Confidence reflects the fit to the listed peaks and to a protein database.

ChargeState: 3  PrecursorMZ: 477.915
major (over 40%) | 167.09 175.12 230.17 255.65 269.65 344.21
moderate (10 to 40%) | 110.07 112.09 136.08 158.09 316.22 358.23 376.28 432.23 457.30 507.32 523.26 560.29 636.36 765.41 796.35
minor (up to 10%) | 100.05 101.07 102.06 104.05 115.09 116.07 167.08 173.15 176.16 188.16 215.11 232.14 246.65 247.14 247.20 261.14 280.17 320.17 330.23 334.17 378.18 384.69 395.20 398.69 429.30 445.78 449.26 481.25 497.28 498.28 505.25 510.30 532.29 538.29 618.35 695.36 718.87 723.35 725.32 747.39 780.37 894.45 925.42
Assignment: (tmt)-NH(cam)EEEMK(tmt) 90%
Elemental formula: C54[13C]8H100N14[15N]2O20S
Calculated mass: 1430.7230 Da
Share of listed intensity explained: 40%
Ions assigned:
y1	376.28
y2	507.32
y3	636.36
y4	765.41
y5	894.45
b1	344.21
b2	538.29
b2^2	269.65
b3^2	334.17
b4^2	398.69
b5	925.42
y3-H2O	618.35
y4-H2O	747.39
b2-NH3^2	261.14
a1	316.22
a2	510.30
E immonium	102.06
M immonium	104.05
H immonium	110.07
whole tag	230.17

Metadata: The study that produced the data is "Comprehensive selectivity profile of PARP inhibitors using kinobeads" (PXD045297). Sample: Homo sapiens. Recorded for this sample: material: lysate mix of HEK293, K-562, HepG2 cells and placenta; method: kinobeads pull-down, TMT labelled. The sample was digested using trypsin.